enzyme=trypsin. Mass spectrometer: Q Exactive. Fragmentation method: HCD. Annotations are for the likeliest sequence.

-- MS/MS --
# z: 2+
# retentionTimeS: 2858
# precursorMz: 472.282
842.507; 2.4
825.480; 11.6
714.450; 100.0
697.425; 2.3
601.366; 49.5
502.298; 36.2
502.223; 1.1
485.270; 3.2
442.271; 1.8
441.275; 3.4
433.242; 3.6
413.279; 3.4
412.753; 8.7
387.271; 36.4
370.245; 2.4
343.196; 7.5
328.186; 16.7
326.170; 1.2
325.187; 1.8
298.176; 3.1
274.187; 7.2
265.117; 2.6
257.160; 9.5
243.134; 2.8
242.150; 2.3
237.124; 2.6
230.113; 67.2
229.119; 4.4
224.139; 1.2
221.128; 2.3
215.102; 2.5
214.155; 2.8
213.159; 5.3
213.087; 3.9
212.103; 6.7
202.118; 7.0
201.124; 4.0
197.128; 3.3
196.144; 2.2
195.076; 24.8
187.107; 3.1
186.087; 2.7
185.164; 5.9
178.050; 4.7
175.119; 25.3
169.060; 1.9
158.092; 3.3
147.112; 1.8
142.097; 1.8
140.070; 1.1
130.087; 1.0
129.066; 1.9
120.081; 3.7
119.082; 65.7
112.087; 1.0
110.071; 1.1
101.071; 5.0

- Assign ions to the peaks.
  101.071 Imm-Q, 112.087 Imm-R-NH3, 158.092 y1-NH3, 175.119 y1, 185.164 int(LV-CO), 187.107 int(VD-CO), 201.124 int(DI-CO), 202.118 a2, 212.103 b2-H2O, 213.087 b2-NH3, 213.159 int(LV), 214.155 int(QL-CO), 215.102 int(VD), 229.119 int(DI), 230.113 b2, 242.150 int(QL), 257.160 y2-NH3, 274.187 y2, 325.187 b3-H2O, 326.170 b3-NH3, 328.186 int(LVD), 343.196 b3, 370.245 y3-NH3, 387.271 y3, 412.753 y7-H2O++, 485.270 y4-NH3, 502.298 y4, 601.366 y5, 697.425 y6-NH3, 714.450 y6, 825.480 y7-NH3, 842.507 y7

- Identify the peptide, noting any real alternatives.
  TQLVDIVR
Reliability: 99%

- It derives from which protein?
  RNA helicase (fs(1)Yb, A0A075BHV8), residues 490 to 497; the same sequence is also encoded elsewhere (other genes: 1).